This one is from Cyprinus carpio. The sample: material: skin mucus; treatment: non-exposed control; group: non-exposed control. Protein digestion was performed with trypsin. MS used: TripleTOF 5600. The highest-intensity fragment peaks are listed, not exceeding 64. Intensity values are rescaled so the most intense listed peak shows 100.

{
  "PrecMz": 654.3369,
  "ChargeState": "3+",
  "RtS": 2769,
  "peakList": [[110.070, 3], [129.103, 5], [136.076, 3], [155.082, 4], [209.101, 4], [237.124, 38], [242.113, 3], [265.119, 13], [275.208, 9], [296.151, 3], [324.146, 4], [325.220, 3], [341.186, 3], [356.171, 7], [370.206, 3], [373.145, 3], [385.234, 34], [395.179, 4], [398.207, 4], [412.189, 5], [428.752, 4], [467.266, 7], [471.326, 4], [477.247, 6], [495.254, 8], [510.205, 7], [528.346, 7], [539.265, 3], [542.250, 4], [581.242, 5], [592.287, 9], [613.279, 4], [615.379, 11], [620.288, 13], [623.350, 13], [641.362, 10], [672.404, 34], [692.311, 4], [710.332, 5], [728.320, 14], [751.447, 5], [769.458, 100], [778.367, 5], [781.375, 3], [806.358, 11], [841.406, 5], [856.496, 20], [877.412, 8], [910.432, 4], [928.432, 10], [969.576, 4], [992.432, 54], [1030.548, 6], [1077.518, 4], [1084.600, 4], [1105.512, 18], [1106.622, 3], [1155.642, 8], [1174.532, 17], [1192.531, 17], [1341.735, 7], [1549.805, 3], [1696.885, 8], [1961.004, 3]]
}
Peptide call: TYFAHWADLSPGSGPVKK (prob. 99%)
Modifications: none | Formula: C92H133N23O25 | Calculated monoisotopic mass: 1959.9843 Da | Mass error: +2.3 ppm | Backbone bonds with an ion: 13 of 17 | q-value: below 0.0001 | Order not fixed by the main ion series: T1-Y2, A4-H5, P15-V16
Labelled peaks: 769.46 [y8], 992.43 [b8], 237.12 [a2], 385.23 [y8²⁺], 672.40 [y7], 856.50 [y9], 1105.51 [b9], 1174.53 [b10-H2O], 1192.53 [b10], 265.12 [b2], 620.29 [b5], 806.36 [b6], 615.38 [y6], 592.29 [a5], 275.21 [y2], 1155.64 [y12], 877.41 [b7], 495.25 [PGSGPV internal], 1696.89 [y16], 528.35 [y5], 356.17 [FAH internal], 1341.74 [y13], 778.37 [a6], 412.19 [b3], 129.10 [y1-H2O], 751.45 [y8-H2O], 969.58 [y10], 428.75 [y9²⁺], 471.33 [y4], 1077.52 [a9], 1084.60 [y11], 542.25 [FAHW internal], 155.08 [PG internal], 324.15 [HW internal], 1961.00 [precursor], 136.08 [Imm-Y], 1549.81 [y15], 110.07 [Imm-H], 296.15 [HW-CO internal], 242.11 [SPG internal]